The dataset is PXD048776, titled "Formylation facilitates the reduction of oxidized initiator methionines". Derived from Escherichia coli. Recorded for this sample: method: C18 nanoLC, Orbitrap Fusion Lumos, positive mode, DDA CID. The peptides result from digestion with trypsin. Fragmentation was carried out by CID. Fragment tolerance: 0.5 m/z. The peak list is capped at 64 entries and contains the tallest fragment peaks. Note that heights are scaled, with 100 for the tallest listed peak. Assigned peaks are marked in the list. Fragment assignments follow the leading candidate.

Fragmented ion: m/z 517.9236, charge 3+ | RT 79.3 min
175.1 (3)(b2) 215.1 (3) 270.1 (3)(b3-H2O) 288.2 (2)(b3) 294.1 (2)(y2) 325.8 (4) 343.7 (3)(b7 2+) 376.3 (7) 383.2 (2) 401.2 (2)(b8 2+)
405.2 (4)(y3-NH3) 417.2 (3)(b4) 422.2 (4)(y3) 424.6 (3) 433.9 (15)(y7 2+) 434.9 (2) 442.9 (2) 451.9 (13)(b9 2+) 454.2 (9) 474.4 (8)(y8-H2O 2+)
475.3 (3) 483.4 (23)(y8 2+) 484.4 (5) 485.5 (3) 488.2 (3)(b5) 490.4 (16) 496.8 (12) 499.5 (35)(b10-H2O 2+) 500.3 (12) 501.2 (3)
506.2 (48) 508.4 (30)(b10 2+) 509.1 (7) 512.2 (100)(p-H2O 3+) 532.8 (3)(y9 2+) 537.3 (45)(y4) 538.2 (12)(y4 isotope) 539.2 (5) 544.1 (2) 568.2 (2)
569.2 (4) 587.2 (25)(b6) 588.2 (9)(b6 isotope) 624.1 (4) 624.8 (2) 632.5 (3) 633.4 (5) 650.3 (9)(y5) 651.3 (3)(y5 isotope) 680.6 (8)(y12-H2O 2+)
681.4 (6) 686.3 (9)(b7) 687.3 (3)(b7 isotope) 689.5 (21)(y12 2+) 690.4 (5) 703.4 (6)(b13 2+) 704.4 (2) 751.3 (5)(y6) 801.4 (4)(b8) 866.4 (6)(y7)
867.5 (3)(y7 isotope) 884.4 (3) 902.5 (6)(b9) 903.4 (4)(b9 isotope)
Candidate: SSLEAVVDTLDQM[+15.9949]K, firm
Theoretical neutral mass: 1550.7498 Da
Precursor error: -0.5 ppm
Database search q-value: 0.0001
Protein match: Peptide chain release factor 2 (prfB, P66024)
Residues: 61-74
Neutral mass: 1550.749 Da
Residues whose order the peaks leave open: none